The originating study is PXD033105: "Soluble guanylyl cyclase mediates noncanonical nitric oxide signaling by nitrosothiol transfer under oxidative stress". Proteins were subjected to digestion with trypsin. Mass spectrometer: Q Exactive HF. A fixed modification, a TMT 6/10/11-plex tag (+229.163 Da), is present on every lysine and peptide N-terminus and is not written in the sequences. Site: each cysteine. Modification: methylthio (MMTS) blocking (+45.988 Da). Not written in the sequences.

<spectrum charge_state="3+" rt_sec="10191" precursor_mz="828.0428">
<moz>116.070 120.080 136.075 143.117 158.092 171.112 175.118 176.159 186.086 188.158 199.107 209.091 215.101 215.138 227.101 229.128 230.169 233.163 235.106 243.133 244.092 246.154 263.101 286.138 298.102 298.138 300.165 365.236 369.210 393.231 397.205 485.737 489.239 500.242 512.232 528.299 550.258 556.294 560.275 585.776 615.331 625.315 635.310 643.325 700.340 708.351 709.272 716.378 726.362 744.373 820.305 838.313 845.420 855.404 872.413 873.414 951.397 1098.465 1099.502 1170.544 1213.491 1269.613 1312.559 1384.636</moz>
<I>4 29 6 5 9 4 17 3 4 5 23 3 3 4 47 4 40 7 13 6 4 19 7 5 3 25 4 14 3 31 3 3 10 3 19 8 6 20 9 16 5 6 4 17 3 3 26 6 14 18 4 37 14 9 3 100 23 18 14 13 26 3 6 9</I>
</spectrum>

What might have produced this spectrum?
1) YYSTEPEAVDFLECANEAR, high, 90%

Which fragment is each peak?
[(175.118, "y1"), (246.154, "y2"), (489.239, "y4"), (560.275, "y5"), (709.272, "y6"), (838.313, "y7"), (951.397, "y8"), (1098.465, "y9"), (1213.491, "y10"), (1312.559, "y11"), (393.231, "b1"), (556.294, "b2"), (643.325, "b3"), (744.373, "b4"), (873.414, "b5"), (1099.502, "b7"), (1170.544, "b8"), (1269.613, "b9"), (1384.636, "b10"), (158.092, "y1-NH3"), (229.128, "y2-NH3"), (820.305, "y7-H2O"), (625.315, "b3-H2O"), (726.362, "b4-H2O"), (855.404, "b5-H2O"), (365.236, "a1"), (528.299, "a2"), (615.331, "a3"), (716.378, "a4"), (845.420, "a5"), (143.117, "internal AV-CO"), (171.112, "internal AV"), (186.086, "internal AN"), (199.107, "internal EP-CO"), (209.091, "internal EP-H2O"), (215.101, "internal VD"), (215.138, "internal LE-CO"), (227.101, "internal EP"), (235.106, "internal DF-CO"), (243.133, "internal LE"), (244.092, "internal NE"), (263.101, "internal DF"), (286.138, "internal AVD"), (298.138, "internal PEA"), (397.205, "internal PEAV"), (512.232, "internal PEAVD"), (120.080, "F immonium"), (136.075, "Y immonium"), (230.169, "cleaved tag")]

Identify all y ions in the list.
y1, y2, y4, y5, y6, y7, y8, y9, y10 and y11.

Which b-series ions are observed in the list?
b1, b2, b3, b4, b5, b7, b8, b9 and b10.